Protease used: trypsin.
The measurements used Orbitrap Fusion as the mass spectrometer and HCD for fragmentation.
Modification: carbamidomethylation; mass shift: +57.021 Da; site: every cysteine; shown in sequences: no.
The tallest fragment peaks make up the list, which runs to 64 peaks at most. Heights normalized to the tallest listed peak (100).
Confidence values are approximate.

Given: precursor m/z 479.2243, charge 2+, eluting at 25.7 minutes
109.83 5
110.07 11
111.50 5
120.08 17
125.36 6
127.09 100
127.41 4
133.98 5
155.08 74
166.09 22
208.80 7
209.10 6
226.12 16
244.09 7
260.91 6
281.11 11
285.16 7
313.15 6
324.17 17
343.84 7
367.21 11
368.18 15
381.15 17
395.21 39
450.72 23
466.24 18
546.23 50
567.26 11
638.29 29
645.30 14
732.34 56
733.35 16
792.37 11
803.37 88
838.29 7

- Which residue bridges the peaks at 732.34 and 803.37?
  The match is alanine (A): gap 71.03, residue mass 71.04.

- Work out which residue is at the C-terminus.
  It is phenylalanine (F).

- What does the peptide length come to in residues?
  10 residues.

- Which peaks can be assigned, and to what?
  y1 +F = 166.09, y2 +D = 281.11, y5 +HAG = 546.23, y6 +V = 645.30, y7 +S = 732.34, y8 +A = 803.37, y9++ +P = 450.72, b2 +GP = 155.08, b3 +A = 226.12, b4 +S = 313.15, b9 = 792.37, a2 = 127.09, a4 = 285.16, int HA = 209.10, int AGD = 244.09, int SVH = 324.17, int HAGD = 381.15, int ASVH = 395.21, imm H = 110.07, imm F = 120.08

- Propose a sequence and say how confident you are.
  GPASVHAGDF, high